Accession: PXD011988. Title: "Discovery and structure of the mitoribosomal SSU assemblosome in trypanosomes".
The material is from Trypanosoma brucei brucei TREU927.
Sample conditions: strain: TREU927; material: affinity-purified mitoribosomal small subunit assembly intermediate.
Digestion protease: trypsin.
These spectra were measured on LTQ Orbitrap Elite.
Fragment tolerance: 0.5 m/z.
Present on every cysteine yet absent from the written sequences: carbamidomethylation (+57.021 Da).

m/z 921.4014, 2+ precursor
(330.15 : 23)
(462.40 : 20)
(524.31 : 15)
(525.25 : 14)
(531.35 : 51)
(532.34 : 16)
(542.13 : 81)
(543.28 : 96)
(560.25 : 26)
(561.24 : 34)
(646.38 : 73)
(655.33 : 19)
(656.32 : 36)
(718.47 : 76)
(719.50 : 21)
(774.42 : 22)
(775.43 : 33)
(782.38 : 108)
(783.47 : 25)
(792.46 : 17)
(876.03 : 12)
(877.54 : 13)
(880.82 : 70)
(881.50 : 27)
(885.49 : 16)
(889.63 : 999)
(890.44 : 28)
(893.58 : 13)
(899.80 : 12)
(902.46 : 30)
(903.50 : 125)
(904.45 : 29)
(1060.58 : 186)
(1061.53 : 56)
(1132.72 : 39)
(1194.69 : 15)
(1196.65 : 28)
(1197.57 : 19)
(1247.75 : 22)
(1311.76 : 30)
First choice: RVCDDLSVDGATCAM(ox)R - strong, 90%
Modifications: oxidation on M15
Elemental formula: C70H120N24O28S3
Theoretical neutral mass: 1840.7866 Da
Precursor error: +0.9 ppm
Explained intensity: 28%
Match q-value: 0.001
Source protein: Dehydrogenase-like protein (Tb03.27F10.410, Q57WY0)
Protein positions: 48-63
Protein's organism: Trypanosoma brucei
Measured neutral mass: 1840.788 Da
Residues whose order the peaks leave open: R1-D4, S7-D9, G10-R16
Interpreted peaks: 1060.58 [b9], 782.38 [y7], 542.13 [y10++], 646.38 [b5], 1061.53 [b9 M+1], 531.35 [b4], 656.32 [y12++], 1311.76 [y12], 1196.65 [y11], 783.47 [y7 M+1], 1197.57 [y11 M+1], 532.34 [b4 M+1]